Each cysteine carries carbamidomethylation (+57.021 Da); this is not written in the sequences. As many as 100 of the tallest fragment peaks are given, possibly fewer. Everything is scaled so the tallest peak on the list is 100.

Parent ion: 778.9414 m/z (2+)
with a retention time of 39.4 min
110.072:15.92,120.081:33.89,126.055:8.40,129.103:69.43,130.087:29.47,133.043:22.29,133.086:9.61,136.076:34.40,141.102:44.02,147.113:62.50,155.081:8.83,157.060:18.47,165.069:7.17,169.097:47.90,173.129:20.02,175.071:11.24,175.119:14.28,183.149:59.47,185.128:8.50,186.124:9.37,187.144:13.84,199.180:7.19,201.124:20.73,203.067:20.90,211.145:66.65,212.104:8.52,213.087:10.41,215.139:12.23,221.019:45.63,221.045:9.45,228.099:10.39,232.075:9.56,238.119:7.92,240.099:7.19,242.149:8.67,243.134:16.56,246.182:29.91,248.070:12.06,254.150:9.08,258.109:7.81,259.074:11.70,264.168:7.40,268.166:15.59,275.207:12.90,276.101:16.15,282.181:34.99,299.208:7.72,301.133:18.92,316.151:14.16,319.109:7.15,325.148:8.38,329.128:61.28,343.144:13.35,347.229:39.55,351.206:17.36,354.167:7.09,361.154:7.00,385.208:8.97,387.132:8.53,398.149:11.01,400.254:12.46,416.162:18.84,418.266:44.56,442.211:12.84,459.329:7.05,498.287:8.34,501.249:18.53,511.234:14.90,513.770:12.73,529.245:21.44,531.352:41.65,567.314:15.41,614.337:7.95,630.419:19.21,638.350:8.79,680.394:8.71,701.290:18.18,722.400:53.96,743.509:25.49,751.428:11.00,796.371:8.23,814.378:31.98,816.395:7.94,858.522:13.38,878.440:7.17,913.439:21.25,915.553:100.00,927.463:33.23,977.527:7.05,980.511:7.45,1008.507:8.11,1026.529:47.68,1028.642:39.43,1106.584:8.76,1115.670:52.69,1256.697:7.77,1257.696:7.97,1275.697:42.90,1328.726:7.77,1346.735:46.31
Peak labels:
147.113	y1 +K
246.182	y2 +V
347.229	y3 +T
418.266	y4 +A
531.352	y5 +L
630.419	y6 +V
743.509	y7 +L
858.522	y8 +D
915.553	y9 +G
1028.642	y10 +L
1115.670	y11 +S
1275.697	y12 +C
638.350	y12(2+)
1346.735	y13 +A
722.400	y14(2+) +P
211.145	b2 +LP
282.181	b3 +A
442.211	b4 +C
529.245	b5 +S
814.378	b8 +LGD
927.463	b9 +L
1026.529	b10 +V
129.103	y1-H2O
130.087	y1-NH3
400.254	y4-H2O
1257.696	y12-H2O
1328.726	y13-H2O
264.168	b3-H2O
511.234	b5-H2O
796.371	b8-H2O
183.149	a2
501.249	a5
141.102	int PA-CO
169.097	int PA
173.129	int SL-CO
185.128	int LA
201.124	int SL
232.075	int AC
248.070	int CS
319.109	int ACS
329.128	int PAC
343.144	int CSL-H2O
361.154	int CSL
385.208	int GDLV
416.162	int PACS
133.043	imm. C(cam)
Ranked matches:
  LPACSLGDLVLATVK 0.99
Modifications: only the fixed ones | Molecular formula: C69H121N17O21S | Backbone bonds with an ion: 14 of 14 | From protein: 60S ribosomal protein L23, putative (BN1205_096100, B9PK53) | Protein's organism: Toxoplasma gondii | Measured neutral mass: 1555.868 Da | Residues the ladder does not order: none

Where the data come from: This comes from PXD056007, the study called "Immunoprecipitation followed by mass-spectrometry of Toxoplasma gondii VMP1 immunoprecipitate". The sample was sourced from Toxoplasma gondii RH. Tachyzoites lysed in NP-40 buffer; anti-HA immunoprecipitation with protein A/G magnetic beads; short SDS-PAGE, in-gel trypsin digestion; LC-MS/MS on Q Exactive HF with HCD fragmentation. Sample conditions: strain: RH TIR1; material: tachyzoites grown in human foreskin fibroblasts; genotype: VMP1 auxin-inducible degron, HA-tagged; treatment: no auxin (IAA); time: 48 h post-infection; extract: anti-HA immunoprecipitate. Proteins were cut into peptides with trypsin. The peptide ions were fragmented by HCD; the mass spectrometer was Q Exactive HF.